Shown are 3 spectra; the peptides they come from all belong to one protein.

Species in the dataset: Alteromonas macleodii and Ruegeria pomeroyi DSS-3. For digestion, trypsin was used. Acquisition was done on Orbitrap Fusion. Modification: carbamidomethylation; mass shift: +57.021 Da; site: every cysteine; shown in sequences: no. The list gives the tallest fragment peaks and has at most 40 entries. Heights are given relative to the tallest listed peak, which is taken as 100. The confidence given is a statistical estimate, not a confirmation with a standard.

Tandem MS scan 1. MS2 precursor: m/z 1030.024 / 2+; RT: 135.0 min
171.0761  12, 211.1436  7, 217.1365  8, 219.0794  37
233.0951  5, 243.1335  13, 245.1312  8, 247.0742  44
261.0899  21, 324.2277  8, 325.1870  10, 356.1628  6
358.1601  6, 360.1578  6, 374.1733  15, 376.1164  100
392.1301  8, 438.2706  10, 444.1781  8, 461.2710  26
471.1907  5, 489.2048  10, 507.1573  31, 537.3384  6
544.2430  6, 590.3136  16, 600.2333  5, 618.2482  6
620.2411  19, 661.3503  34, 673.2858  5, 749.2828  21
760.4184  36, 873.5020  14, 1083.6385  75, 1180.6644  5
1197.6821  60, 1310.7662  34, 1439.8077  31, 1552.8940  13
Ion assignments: 461.2710 (y5), 590.3136 (y6 +E), 661.3503 (y7 +A), 760.4184 (y8 +V), 873.5020 (y9 +I), 1083.6385 (y11 +PL), 1197.6821 (y12 +N), 1310.7662 (y13 +I), 1439.8077 (y14 +E), 1552.8940 (y15 +L), 247.0742 (b2 +DM), 376.1164 (b3 +E), 507.1573 (b4 +M), 620.2411 (b5 +L), 749.2828 (b6 +E), 1180.6644 (y12-NH3), 219.0794 (a2), 211.1436 (internal PL), 217.1365 (internal ML-CO), 233.0951 (internal ME-CO), 243.1335 (internal LE), 245.1312 (internal ML), 261.0899 (internal ME), 324.2277 (internal PLI), 325.1870 (internal INP), 356.1628 (internal EML-H2O), 374.1733 (internal EML), 392.1301 (internal MEM), 438.2706 (internal INPL)
Call: DMEMLEINPLIVAEGGSLK
Certainty: 0.99
Other candidates: none in contention

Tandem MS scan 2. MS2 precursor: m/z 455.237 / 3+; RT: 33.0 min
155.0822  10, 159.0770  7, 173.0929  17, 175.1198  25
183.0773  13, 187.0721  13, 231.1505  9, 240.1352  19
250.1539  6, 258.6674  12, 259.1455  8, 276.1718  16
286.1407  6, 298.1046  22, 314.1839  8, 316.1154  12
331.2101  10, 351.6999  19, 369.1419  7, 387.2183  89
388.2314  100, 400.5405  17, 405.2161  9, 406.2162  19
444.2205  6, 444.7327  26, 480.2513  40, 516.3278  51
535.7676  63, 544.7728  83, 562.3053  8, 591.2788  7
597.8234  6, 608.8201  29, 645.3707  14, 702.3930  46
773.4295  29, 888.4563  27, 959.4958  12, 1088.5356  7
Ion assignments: 175.1198 (y1 +R), 331.2101 (y3 +GV), 388.2314 (y4 +G), 516.3278 (y5 +K), 258.6674 (y5++), 645.3707 (y6 +E), 702.3930 (y7 +G), 351.6999 (y7++), 773.4295 (y8 +A), 387.2183 (y8++), 888.4563 (y9 +D), 444.7327 (y9++), 959.4958 (y10 +A), 480.2513 (y10++), 1088.5356 (y11 +E), 544.7728 (y11++), 608.8201 (y12++ +K), 406.2162 (y12+++), 276.1718 (b2 +FK), 405.2161 (b3 +E), 591.2788 (b5 +AD), 314.1839 (y3-NH3), 250.1539 (y5-NH3++), 535.7676 (y11-H2O++), 259.1455 (b2-NH3), 159.0770 (internal AD-CO), 187.0721 (internal AD), 298.1046 (internal EAD-H2O), 316.1154 (internal EAD)
Call: FKEADAGEKGGVR
Certainty: 0.99
Other candidates: none in contention

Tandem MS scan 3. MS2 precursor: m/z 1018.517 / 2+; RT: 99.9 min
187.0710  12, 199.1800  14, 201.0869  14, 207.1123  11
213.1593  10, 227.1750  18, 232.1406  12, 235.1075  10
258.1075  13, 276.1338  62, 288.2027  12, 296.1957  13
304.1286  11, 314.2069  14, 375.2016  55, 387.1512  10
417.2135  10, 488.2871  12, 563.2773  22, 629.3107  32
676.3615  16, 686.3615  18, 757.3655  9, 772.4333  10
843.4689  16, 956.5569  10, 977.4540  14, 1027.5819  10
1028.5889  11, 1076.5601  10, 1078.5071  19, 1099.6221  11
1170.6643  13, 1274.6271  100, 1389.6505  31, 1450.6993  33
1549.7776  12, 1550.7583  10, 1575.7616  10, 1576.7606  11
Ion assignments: 232.1406 (y2 +GR), 629.3107 (y5 +PYH), 757.3655 (y6 +Q), 977.4540 (y8 +GY), 1078.5071 (y9 +T), 1274.6271 (y11 +PV), 1389.6505 (y12 +D), 1575.7616 (y14 +SV), 227.1750 (b2 +IL), 314.2069 (b3 +S), 296.1957 (b3-H2O), 199.1800 (a2), 1576.7606 (y14 13C)
Call: ILSFSVDPVTGYQPYHGR
Certainty: 0.99
Other candidates: none in contention
Likely interfering peptide: GEAEYDAEAAALAANNLAAAK [z=2] - 187.0710 (b2), 258.1075 (b3), 387.1512 (b4), 772.4333 (y8), 843.4689 (y9), 956.5569 (y10), 1027.5819 (y11)

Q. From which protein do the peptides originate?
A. Succinate--CoA ligase [ADP-forming] subunit beta (sucC, Q5LXC4, Ruegeria pomeroyi).

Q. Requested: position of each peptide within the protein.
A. FKEADAGEKGGVR (59-71), ILSFSVDPVTGYQPYHGR (154-171), DMEMLEINPLIVAEGGSLK (202-220).

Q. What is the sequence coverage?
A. The covered part amounts to 50 of 397 residues (13%).